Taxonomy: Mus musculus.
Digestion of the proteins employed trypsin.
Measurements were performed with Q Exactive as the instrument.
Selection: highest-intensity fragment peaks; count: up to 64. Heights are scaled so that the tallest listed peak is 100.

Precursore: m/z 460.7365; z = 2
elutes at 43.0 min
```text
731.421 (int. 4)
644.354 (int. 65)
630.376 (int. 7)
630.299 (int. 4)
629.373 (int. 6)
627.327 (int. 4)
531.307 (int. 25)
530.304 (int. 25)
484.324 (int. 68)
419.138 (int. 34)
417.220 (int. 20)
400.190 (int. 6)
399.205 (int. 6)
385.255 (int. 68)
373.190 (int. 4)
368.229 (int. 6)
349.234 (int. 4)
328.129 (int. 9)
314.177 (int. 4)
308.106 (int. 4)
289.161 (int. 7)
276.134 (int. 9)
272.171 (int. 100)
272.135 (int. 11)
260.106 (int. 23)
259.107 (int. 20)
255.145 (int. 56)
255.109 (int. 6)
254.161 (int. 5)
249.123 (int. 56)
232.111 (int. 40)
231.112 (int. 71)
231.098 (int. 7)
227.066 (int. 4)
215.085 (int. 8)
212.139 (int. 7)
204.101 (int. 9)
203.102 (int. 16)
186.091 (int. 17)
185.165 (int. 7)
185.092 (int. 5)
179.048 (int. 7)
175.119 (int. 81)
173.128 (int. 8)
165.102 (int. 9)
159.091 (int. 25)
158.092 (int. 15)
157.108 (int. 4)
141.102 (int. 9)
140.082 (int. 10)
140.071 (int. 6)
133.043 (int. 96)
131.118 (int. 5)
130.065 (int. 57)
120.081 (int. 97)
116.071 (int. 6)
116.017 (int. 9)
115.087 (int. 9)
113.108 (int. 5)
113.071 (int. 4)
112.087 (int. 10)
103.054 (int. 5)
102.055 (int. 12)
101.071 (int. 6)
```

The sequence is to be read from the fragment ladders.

The precursor ion (m/z 460.7365, charge 2+) has a neutral mass of 919.458 Da.

Start at 19.018 (water plus a proton) and follow the y series from the C-terminus:
y1 175.119: +156.101 = R
y2 272.171: +97.052 = P
y3 385.255: +113.084 = L/I
y4 484.324: +99.069 = V
y5 644.354: +160.030 = C(+57.02)
Gap between the last y ion and the whole peptide (MH+): 276.11 = maybe E + F; order not shown

These singly charged ions give only part of the sequence: <276.11>C[Carbamidomethyl]VLPR. Mass does not tell L from I, so L stands for either.

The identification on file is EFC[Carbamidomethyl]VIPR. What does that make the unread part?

EF accounts for the 276.11 gap (calc. 276.111).
Whole peptide: calculated 919.459 Da, measured 919.458.

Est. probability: 0.99
Peaks accounted for:
| m/z | ion |
|---|---|
| 102.055 | a1 |
| 112.087 | immonium R-NH3 |
| 120.081 | immonium F |
| 133.043 | immonium C(cam) |
| 157.108 | y1-H2O |
| 158.092 | y1-NH3 |
| 175.119 | y1 |
| 232.111 | int C[Carbamidomethyl]V-CO |
| 249.123 | a2 |
| 254.161 | y2-H2O |
| 255.145 | y2-NH3 |
| 259.107 | b2-H2O |
| 260.106 | int C[Carbamidomethyl]V |
| 272.171 | y2 |
| 308.106 | int FC[Carbamidomethyl] |
| 368.229 | y3-NH3 |
| 373.190 | int C[Carbamidomethyl]VI |
| 385.255 | y3 |
| 419.138 | b3-H2O |
| 484.324 | y4 |
| 627.327 | y5-NH3 |
| 644.354 | y5 |